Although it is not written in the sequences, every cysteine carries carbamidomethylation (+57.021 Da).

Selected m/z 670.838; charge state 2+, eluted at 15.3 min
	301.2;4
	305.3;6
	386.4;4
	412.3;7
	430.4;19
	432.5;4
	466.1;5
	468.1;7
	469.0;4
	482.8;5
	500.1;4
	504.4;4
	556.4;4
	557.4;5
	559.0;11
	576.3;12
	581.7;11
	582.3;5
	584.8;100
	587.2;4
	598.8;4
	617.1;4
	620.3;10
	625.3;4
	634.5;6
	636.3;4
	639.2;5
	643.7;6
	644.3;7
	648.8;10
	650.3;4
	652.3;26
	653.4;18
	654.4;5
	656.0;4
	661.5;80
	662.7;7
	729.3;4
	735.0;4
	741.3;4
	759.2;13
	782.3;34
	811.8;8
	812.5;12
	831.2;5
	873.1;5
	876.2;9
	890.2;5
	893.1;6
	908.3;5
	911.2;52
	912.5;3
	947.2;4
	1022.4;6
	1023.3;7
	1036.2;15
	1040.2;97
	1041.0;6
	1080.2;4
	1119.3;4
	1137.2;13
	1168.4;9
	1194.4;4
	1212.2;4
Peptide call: TAKEEISNYTGK
ID confidence: 0.99
PTMs: none
Calculated mass: 1339.6620 Da
Intensity explained: 63%
Bonds covered: 10 of 11
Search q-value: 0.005
Taxon: Trichococcus patagoniensis
Specificity: one end was not made by the enzyme
Order not fixed by the main ion series: I6-S7
Explained peaks:
	301.2;4 "b3"
	305.3;6 "n/a"
	386.4;4 "n/a"
	412.3;7 "n/a"
	430.4;19 "n/a"
	432.5;4 "n/a"
	466.1;5 "n/a"
	468.1;7 "y4"
	469.0;4 "n/a"
	482.8;5 "n/a"
	500.1;4 "n/a"
	504.4;4 "n/a"
	556.4;4 "n/a"
	557.4;5 "n/a"
	559.0;11 "b5"
	576.3;12 "n/a"
	581.7;11 "n/a"
	582.3;5 "n/a"
	584.8;100 "y10(2+)"
	587.2;4 "n/a"
	598.8;4 "n/a"
	617.1;4 "n/a"
	620.3;10 "y11(2+)"
	625.3;4 "n/a"
	634.5;6 "n/a"
	636.3;4 "n/a"
	639.2;5 "n/a"
	643.7;6 "n/a"
	644.3;7 "n/a"
	648.8;10 "n/a"
	650.3;4 "n/a"
	652.3;26 "n/a"
	653.4;18 "n/a"
	654.4;5 "n/a"
	656.0;4 "n/a"
	661.5;80 "precursor-H2O(2+)"
	662.7;7 "n/a"
	729.3;4 "n/a"
	735.0;4 "n/a"
	741.3;4 "b7-H2O"
	759.2;13 "b7"
	782.3;34 "y7"
	811.8;8 "n/a"
	812.5;12 "n/a"
	831.2;5 "n/a"
	873.1;5 "b8"
	876.2;9 "n/a"
	890.2;5 "n/a"
	893.1;6 "n/a"
	908.3;5 "n/a"
	911.2;52 "y8"
	912.5;3 "n/a"
	947.2;4 "n/a"
	1022.4;6 "y9-H2O"
	1023.3;7 "y9-NH3"
	1036.2;15 "b9"
	1040.2;97 "y9"
	1041.0;6 "y9 iso1"
	1080.2;4 "n/a"
	1119.3;4 "b10-H2O"
	1137.2;13 "b10"
	1168.4;9 "y10"
	1194.4;4 "b11"
	1212.2;4 "n/a"

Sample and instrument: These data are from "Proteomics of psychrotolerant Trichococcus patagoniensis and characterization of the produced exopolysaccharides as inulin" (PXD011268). The sample comes from Trichococcus patagoniensis. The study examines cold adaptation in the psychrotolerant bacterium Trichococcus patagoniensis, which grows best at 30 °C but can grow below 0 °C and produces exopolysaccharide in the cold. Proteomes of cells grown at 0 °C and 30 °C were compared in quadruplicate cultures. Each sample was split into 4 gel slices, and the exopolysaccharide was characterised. Conditions of this sample: strain: DSM 18806T; material: cells; treatment: growth at 30 °C; extract: French press lysate, in-gel tryptic digest; fraction: gel slice a. Digest: trypsin. The fragmentation method was CID, and the measurements were made on LTQ Orbitrap. Fragment tolerance: 0.5 m/z.